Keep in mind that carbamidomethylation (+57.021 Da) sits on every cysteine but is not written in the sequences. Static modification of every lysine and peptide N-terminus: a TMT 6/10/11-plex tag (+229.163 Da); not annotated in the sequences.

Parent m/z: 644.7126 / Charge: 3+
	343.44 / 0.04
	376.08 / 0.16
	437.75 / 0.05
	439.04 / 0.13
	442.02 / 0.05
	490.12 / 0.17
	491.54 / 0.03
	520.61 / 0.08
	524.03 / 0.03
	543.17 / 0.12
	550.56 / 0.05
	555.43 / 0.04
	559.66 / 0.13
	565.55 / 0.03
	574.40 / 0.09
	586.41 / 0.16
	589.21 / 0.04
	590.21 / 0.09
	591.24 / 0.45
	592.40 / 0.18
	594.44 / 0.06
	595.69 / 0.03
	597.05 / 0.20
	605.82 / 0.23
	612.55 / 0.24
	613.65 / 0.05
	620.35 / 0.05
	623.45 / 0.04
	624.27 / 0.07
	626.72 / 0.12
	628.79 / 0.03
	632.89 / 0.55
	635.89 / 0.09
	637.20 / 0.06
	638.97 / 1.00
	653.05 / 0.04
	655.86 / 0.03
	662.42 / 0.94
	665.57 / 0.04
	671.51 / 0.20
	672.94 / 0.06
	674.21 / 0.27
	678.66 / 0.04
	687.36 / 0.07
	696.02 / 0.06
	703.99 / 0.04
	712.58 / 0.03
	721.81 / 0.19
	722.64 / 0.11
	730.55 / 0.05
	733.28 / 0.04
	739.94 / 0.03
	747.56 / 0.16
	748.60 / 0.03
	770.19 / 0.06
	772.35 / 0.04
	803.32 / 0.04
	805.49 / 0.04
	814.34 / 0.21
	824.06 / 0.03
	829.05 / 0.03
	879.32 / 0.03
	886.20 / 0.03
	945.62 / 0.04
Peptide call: IVFPQPESTLTNK (0.99)
Modified residues: only the fixed ones; Chemical formula: C83[13C]8H148N18[15N]2O25; Calculated mass: 1931.1134 Da; Precursor mass error: +1.4 ppm; Share of listed intensity explained: 51%; Cleavages seen: 7 of 12; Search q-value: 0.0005; Source protein: PHD finger protein 20-like protein 1 (Phf20l1, Q8CCJ9); Residues: 250-262; Order not shown by the fragments: I1-F3, P4-Q5, P6-E7, T9-L10
Annotated peaks:
	343.44 / 0.04 ?
	376.08 / 0.16 y1
	437.75 / 0.05 ?
	439.04 / 0.13 ?
	442.02 / 0.05 ?
	490.12 / 0.17 y2
	491.54 / 0.03 ?
	520.61 / 0.08 b7++
	524.03 / 0.03 ?
	543.17 / 0.12 ?
	550.56 / 0.05 ?
	555.43 / 0.04 ?
	559.66 / 0.13 y8++
	565.55 / 0.03 ?
	574.40 / 0.09 ?
	586.41 / 0.16 ?
	589.21 / 0.04 b3
	590.21 / 0.09 ?
	591.24 / 0.45 y3
	592.40 / 0.18 y3 M+1
	594.44 / 0.06 ?
	595.69 / 0.03 ?
	597.05 / 0.20 ?
	605.82 / 0.23 b9-H2O++
	612.55 / 0.24 ?
	613.65 / 0.05 ?
	620.35 / 0.05 ?
	623.45 / 0.04 ?
	624.27 / 0.07 ?
	626.72 / 0.12 ?
	628.79 / 0.03 ?
	632.89 / 0.55 ?
	635.89 / 0.09 ?
	637.20 / 0.06 ?
	638.97 / 1.00 precursor-H2O+++
	653.05 / 0.04 ?
	655.86 / 0.03 ?
	662.42 / 0.94 b10-H2O++
	665.57 / 0.04 ?
	671.51 / 0.20 b10++
	672.94 / 0.06 ?
	674.21 / 0.27 ?
	678.66 / 0.04 ?
	687.36 / 0.07 ?
	696.02 / 0.06 ?
	703.99 / 0.04 ?
	712.58 / 0.03 ?
	721.81 / 0.19 b11++
	722.64 / 0.11 ?
	730.55 / 0.05 ?
	733.28 / 0.04 ?
	739.94 / 0.03 ?
	747.56 / 0.16 ?
	748.60 / 0.03 ?
	770.19 / 0.06 ?
	772.35 / 0.04 ?
	803.32 / 0.04 ?
	805.49 / 0.04 y5
	814.34 / 0.21 b5
	824.06 / 0.03 ?
	829.05 / 0.03 ?
	879.32 / 0.03 ?
	886.20 / 0.03 ?
	945.62 / 0.04 ?

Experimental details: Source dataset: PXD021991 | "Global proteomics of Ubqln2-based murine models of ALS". The study covers Homo sapiens and Mus musculus. Recorded for this sample: material: hippocampus; tmt channels: Ubqln2 knockout and wild type littermates mixed; method: TMT10-plex SPS-MS3, Orbitrap Fusion; fraction: 4. For digestion, trypsin was used. These are CID spectra. Expect fragment mass errors of up to 0.5 m/z.